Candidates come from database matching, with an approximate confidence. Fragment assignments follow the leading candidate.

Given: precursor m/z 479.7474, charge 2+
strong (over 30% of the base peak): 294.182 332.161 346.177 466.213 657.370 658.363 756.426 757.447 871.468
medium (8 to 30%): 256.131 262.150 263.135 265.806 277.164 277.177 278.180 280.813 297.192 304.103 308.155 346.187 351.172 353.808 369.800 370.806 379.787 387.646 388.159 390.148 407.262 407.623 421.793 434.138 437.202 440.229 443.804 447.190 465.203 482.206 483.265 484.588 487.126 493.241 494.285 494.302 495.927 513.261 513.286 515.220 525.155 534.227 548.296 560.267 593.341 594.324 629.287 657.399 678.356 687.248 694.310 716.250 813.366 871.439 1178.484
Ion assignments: {"y2": 294.182, "y3": 407.262, "y4": 494.302, "y5": 657.370, "y6": 756.426, "y7": 871.468, "b4": 465.203, "b4-H2O": 447.190, "b5-H2O": 534.227}
Peptide matches:
1. SDVYSIFK - 0.99
Mods: none | Formula: C45H67N9O14 | Precursor error: -0.5 ppm | Matched intensity: 24% | Bond coverage: 6 of 7 | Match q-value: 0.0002

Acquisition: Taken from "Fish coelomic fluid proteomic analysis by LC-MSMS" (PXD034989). Digestion of the proteins employed trypsin. The experiment used timsTOF Pro as its mass spectrometer.